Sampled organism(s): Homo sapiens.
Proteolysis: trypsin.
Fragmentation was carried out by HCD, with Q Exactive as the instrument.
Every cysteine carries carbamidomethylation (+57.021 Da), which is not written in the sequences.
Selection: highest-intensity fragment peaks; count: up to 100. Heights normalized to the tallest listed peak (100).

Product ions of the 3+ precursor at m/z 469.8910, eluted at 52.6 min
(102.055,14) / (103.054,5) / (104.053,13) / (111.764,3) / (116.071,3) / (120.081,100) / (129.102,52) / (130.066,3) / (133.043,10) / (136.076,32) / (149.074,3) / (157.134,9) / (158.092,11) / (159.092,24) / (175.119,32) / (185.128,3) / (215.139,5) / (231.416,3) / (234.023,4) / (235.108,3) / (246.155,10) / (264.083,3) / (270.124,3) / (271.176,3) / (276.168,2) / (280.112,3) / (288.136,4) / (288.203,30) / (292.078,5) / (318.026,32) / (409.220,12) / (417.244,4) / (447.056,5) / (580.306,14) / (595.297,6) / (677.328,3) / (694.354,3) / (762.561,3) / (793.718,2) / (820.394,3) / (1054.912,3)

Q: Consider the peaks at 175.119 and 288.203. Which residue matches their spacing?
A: Spacing 113.084 -> leucine or isoleucine (L/I), residue mass 113.084.

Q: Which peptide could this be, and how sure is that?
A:
  FKMCFNYEIR [very high]

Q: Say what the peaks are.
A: 175.12 y1+; 288.20 y2+; 417.24 y3+; 580.31 y4+; 694.35 y5+; 276.17 b2+; 158.09 y1-NH3+; 271.18 y2-NH3+; 677.33 y5-NH3+; 264.08 int(MC-CO); 292.08 int(MC); 102.06 imm. E; 104.05 imm. M; 120.08 imm. F; 133.04 imm. C(cam); 136.08 imm. Y